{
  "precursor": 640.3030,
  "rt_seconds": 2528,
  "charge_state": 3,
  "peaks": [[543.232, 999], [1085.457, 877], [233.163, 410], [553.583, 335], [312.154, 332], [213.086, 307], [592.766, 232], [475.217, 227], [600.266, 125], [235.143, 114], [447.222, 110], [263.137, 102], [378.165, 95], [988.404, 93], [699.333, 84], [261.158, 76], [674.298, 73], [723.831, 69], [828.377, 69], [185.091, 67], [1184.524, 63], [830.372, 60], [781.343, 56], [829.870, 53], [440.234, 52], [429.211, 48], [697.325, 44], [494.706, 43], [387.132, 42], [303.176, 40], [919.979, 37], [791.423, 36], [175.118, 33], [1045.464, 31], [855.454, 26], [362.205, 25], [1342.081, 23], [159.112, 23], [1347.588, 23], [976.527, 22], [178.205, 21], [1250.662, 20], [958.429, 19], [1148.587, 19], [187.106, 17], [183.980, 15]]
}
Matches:
- FLPDVYVPC[Carbamidomethyl]EVC[Carbamidomethyl]HGAR [99%]
Calculated mass: 1917.8866 Da | Precursor mass error: +0.3 ppm | Backbone bonds with an ion: 13 of 15 | Taxon: Mycolicibacterium smegmatis | Precursor neutral mass: 1917.887 Da | Order not fixed by the main ion series: F1-L2, G14-A15
Peak annotations: y1 (175.118), y3 (303.176), y4 (440.234), y5 (600.266), y6 (699.333), y7 (828.377), y8 (988.404), y8 2+ (494.706), y9 (1085.457), y9 2+ (543.232), y10 (1184.524), y10 2+ (592.766), y11 (1347.588), y11 2+ (674.298), y12 2+ (723.831), y13 2+ (781.343), y14 2+ (829.870), y14 3+ (553.583), b2 (261.158), a2 (233.163), int. PD-CO (185.091), int. PD (213.086), int. VY-CO (235.143), int. VY (263.137), int. PDV (312.154), int. VYV (362.205), int. DVY (378.165), int. PC[Carbamidomethyl]E (387.132), int. PDVY (475.217), y14 2+ 13C (830.372)

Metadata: The sample was sourced from Mycolicibacterium smegmatis. Sample details: material: cells; genotype: CarD-FLAG; treatment: anhydrotetracycline induction; dose: 1 ng/mL anhydrotetracycline; time: exponential phase (6 h); medium: Middlebrook 7H9 with 0.2% glycerol and 0.05% Tween 80; extract: anti-FLAG immunoprecipitation eluate. Protein cleavage by trypsin. Run on Orbitrap Fusion Lumos, fragmented with HCD.